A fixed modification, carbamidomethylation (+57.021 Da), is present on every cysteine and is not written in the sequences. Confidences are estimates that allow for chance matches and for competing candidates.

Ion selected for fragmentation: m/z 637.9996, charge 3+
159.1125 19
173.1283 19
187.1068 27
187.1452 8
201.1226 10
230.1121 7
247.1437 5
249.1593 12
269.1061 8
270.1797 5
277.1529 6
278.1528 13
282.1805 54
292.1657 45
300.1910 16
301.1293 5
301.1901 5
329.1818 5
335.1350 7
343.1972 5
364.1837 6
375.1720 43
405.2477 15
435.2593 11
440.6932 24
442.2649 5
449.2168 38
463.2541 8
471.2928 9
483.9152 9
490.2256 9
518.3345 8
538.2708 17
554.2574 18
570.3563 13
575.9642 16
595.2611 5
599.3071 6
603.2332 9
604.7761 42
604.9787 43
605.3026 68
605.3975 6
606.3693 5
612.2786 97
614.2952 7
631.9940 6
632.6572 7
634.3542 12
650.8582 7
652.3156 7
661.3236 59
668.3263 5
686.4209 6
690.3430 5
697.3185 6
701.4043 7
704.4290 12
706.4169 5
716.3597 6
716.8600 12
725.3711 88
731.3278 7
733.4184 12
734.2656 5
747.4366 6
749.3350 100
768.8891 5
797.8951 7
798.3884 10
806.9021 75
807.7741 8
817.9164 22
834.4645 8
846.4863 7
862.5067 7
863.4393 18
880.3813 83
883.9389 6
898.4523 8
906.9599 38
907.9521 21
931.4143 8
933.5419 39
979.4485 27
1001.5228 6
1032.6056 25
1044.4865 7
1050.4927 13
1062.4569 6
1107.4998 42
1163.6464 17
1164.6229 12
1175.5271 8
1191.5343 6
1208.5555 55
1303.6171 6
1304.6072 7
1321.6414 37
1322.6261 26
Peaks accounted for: {"278.1528": "y(2)", "449.2168": "y(4)", "612.2786": "y(5)", "749.3350": "y(6)", "375.1720": "y(6)^2", "880.3813": "y(7)", "440.6932": "y(7)^2", "979.4485": "y(8)", "490.2256": "y(8)^2", "1050.4927": "y(9)", "1107.4998": "y(10)", "554.2574": "y(10)^2", "1208.5555": "y(11)", "604.7761": "y(11)^2", "1321.6414": "y(12)", "661.3236": "y(12)^2", "725.3711": "y(13)^2", "806.9021": "y(14)^2", "538.2708": "y(14)^3", "863.4393": "y(15)^2", "575.9642": "y(15)^3", "906.9599": "y(16)^2", "604.9787": "y(16)^3", "187.1068": "b(2)", "300.1910": "b(3)", "463.2541": "b(4)", "704.4290": "b(6)", "862.5067": "b(8)", "933.5419": "b(9)", "1032.6056": "b(10)", "1163.6464": "b(11)", "650.8582": "b(12)^2", "817.9164": "b(15)^2", "595.2611": "y(5)-NH3", "1191.5343": "y(11)-NH3", "1303.6171": "y(12)-H2O", "1304.6072": "y(12)-NH3", "652.3156": "y(12)-H2O^2", "716.3597": "y(13)-H2O^2", "716.8600": "y(13)-NH3^2", "797.8951": "y(14)-H2O^2", "798.3884": "y(14)-NH3^2", "898.4523": "y(16)-NH3^2", "282.1805": "b(3)-H2O", "686.4209": "b(6)-H2O", "159.1125": "a(2)", "435.2593": "a(4)", "631.9940": "precursor-H2O^3", "173.1283": "internal SI-CO", "201.1226": "internal SI", "230.1121": "internal TGA", "249.1593": "internal IY-CO", "269.1061": "internal MH", "277.1529": "internal IY", "292.1657": "internal YK", "301.1293": "internal HY", "329.1818": "internal TGAV", "335.1350": "internal YGN", "343.1972": "internal LTGA", "364.1837": "internal SIY", "405.2477": "internal IYK", "518.3345": "internal IYKL"}
Best candidate: VSIYKLTGAVMHYGNMK [secure]
Modifications: none; Calculated mass: 1910.9747 Da; Mass error: +1.2 ppm; Backbone bonds with an ion: 14 of 16; Observed mass: 1910.977 Da; Order not fixed by the main ion series: G14-N15, M16-K17

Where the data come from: The sample was sourced from Mus musculus. Sample conditions: material: tibialis anterior muscle (pooled); extract: diGly (K-ε-GG) ubiquitin remnant peptide enrichment. Proteins were subjected to digestion with trypsin. The spectra come from Orbitrap Fusion Lumos, and fragmentation was by HCD.